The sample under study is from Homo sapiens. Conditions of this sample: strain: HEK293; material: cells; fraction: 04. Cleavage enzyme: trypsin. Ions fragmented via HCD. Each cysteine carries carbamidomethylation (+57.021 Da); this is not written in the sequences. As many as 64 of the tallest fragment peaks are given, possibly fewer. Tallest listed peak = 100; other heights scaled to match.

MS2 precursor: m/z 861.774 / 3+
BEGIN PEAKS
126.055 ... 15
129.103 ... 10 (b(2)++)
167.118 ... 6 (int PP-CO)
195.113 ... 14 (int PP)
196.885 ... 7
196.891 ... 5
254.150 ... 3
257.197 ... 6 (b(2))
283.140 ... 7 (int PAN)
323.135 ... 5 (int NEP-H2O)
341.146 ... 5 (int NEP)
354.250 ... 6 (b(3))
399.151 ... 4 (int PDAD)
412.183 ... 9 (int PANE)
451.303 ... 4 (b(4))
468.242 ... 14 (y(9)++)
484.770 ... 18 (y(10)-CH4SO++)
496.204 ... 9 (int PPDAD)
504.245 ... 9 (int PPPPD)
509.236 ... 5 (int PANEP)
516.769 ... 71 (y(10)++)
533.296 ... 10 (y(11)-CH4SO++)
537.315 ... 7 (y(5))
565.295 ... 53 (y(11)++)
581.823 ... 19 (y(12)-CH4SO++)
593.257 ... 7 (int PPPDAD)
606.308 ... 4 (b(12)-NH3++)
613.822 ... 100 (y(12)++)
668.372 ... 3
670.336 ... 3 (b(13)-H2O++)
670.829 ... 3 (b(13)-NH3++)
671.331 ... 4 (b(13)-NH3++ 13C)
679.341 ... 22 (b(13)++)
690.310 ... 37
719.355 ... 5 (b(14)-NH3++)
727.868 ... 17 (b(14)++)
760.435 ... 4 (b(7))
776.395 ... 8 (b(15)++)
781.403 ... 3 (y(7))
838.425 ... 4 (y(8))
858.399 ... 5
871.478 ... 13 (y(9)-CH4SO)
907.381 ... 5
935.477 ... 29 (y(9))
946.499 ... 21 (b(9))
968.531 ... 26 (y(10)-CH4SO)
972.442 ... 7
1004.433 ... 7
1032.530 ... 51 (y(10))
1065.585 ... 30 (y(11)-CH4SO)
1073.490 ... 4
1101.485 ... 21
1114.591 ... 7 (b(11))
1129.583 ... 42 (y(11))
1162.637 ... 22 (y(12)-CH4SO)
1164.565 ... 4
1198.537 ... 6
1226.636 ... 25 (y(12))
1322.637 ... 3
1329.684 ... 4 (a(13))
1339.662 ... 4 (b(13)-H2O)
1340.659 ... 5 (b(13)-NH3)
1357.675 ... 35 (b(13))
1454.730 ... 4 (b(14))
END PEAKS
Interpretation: KKPPPPDADPANEPPPPGPM[Oxidation]PPAPR (confidence 0.99)
Explained intensity: 86%
Bond coverage: 13 of 24
Protein: OTU domain-containing protein 5 (OTUD5, Q96G74)
Observed mass: 2582.300 Da